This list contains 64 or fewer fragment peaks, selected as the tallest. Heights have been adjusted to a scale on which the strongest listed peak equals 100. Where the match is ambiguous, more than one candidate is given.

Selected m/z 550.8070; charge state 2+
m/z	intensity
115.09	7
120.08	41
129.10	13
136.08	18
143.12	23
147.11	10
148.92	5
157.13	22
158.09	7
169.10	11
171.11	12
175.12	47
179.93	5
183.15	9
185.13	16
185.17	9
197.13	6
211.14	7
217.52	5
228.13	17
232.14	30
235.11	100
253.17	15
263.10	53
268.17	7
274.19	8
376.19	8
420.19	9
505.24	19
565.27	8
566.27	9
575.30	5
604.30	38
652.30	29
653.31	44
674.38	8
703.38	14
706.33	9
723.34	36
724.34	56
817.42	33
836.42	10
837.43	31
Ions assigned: y1 at 175.12, y2 at 232.14, y5 at 505.24, y6 at 604.30, y7 at 703.38, y8 at 817.42, b2 at 171.11, y1-17 at 158.09, a2 at 143.12
Peptide: GLLNVVTGDGR
Match probability: 0.99
Chemical formula: C46H81N15O16
Calculated mass: 1099.5986 Da
Precursor mass error: +0.8 ppm
Intensity explained: 26%
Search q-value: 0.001
From protein: Betaine aldehyde dehydrogenase, NAD-dependent (betB, Q1LEY1)
Position in protein: 202-212

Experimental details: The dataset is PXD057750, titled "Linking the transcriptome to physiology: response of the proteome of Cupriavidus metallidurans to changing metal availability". The sample was sourced from Cupriavidus metallidurans CH34. Sample details: medium: Tris-buffered mineral salt medium with sodium gluconate. Proteolysis: trypsin. The measurements used Orbitrap Exploris 480 as the mass spectrometer and HCD for fragmentation.